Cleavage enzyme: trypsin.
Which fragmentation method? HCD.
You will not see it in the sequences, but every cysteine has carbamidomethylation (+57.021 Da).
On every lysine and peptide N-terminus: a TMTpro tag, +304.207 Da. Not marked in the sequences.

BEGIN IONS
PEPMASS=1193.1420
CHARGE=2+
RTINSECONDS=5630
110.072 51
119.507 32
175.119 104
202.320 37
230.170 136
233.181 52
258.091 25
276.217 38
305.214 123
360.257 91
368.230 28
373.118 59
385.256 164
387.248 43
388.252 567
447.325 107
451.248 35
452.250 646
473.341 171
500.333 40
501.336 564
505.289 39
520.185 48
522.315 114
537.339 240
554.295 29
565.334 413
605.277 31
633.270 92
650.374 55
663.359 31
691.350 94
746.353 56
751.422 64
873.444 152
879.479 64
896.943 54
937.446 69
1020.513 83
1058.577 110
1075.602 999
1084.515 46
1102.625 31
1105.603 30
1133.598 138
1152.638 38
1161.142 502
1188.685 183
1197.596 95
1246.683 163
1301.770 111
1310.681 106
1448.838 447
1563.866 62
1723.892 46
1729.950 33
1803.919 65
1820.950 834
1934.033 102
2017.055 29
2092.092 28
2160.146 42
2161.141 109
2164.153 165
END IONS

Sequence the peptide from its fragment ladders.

The precursor appears at m/z 1193.1420 with charge 2+; its neutral mass is 2384.269 Da.

y series read C-terminus first; origin at water plus a proton (19.018):
y1 175.119: +156.101 = R
y3 385.256: +210.137 = a gap that could be L/I + P
y4 522.315: +137.059 = H
y5 650.374: +128.059 = Q
y6 751.422: +101.048 = T
y7 879.479: +128.057 = Q
y9 1075.602: +196.123 = a gap that could be P + V
y10 1188.685: +113.083 = L/I
y11 1301.770: +113.085 = L/I
y12 1448.838: +147.068 = F
y13 1563.866: +115.028 = D
y14 1723.892: +160.026 = C(+57.02)
y15 1820.950: +97.058 = P
y16 1934.033: +113.083 = L/I
Spacing between the final y ion and MH+: 451.24 = M(+15.99) with the terminal +304.21

b series | from N-terminus | start H+ (1.007):
b1 452.250: +451.243 = M(+15.99) with the terminal +304.21
b2 565.334: +113.084 = L/I
b 937.446: +372.112 = an open gap
b 1084.515: +147.069 = F
b 1197.596: +113.081 = L/I
b 1310.681: +113.085 = L/I

From these steps alone: M(ox)LPCDFLL(196.123 Da)QTQH(210.137 Da)R. L is written for L/I.

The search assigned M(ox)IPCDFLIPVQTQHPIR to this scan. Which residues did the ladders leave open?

- PV: calculated 196.121, observed 196.123
- PI: calculated 210.137, observed 210.137
The whole peptide comes to 2384.267 Da, against 2384.269 measured.

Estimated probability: 0.99
Annotation: 175.119 is y1+; 385.256 is y3+; 522.315 is y4+; 650.374 is y5+; 751.422 is y6+; 879.479 is y7+; 1075.602 is y9+; 1188.685 is y10+; 1301.770 is y11+; 1448.838 is y12+; 1563.866 is y13+; 1723.892 is y14+; 1820.950 is y15+; 1934.033 is y16+; 452.250 is b1+; 565.334 is b2+; 937.446 is b5+; 1084.515 is b6+; 1197.596 is b7+; 1310.681 is b8+; 368.230 is y3-NH3+; 505.289 is y4-NH3+; 1058.577 is y9-NH3+; 1803.919 is y15-NH3+; 501.336 is b2-CH4SO+; 873.444 is b5-CH4SO+; 1020.513 is b6-CH4SO+; 1133.598 is b7-CH4SO+; 1246.683 is b8-CH4SO+; 537.339 is a2+; 1161.142 is precursor-CH4SO++; 258.091 is internal-PC; 373.118 is internal-PCD; 520.185 is internal-PCDF; 554.295 is internal-PVQTQ; 633.270 is internal-PCDFL; 691.350 is internal-PVQTQH; 746.353 is internal-PCDFLI; 110.072 is imm(H); 305.214 is tag ion